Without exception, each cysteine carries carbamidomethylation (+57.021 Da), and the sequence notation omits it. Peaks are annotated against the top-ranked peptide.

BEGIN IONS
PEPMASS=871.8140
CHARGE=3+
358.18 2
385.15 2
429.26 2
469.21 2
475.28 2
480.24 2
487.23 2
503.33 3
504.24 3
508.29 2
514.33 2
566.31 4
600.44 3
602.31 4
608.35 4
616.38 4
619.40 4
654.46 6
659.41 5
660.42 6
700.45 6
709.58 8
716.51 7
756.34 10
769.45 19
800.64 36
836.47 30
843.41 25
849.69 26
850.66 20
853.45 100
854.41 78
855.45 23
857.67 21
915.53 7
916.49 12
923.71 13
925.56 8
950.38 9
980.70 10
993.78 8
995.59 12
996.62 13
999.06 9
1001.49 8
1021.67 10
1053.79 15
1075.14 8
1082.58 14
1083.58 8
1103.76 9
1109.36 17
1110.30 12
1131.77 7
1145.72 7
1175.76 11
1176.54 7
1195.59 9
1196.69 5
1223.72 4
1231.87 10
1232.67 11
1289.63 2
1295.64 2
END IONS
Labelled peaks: 654.46 y5, 769.45 y6, 995.59 y8, 1082.58 y9, 1195.59 y10, 849.69 y14++, 999.06 y17++, 916.49 b8, 660.42 b11++, 980.70 b17++, 1175.76 b20++, 925.56 y16-H2O++, 487.23 b4-NH3, 600.44 b5-NH3, 857.67 b15-H2O++, 1083.58 y9 isotope, 1196.69 y10 isotope
Leading candidate: IEK[+4.0251]ELEAVCQDVLSLLDNYLIK[+4.0251] (99%)
Calculated mass: 2612.4223 Da | Precursor error: -0.8 ppm | Explained intensity: 24% | Cleavages seen: 9 of 21 | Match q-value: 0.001 | From protein: 14-3-3 protein gamma (YWHAG, P61981) | Protein positions: 89-110 | Measured neutral mass: 2612.420 Da | Residues whose order the peaks leave open: I1-L5, E6-V8, C9-D11, N18-L20, I21-K22

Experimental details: The sample is from Homo sapiens. Sample conditions: strain: 293T; material: cell lysate; extract: streptavidin affinity purification. The proteins were cleaved with trypsin. Acquisition was done on LTQ Orbitrap Velos. Low-resolution MS/MS; allow 0.5 m/z on fragment masses.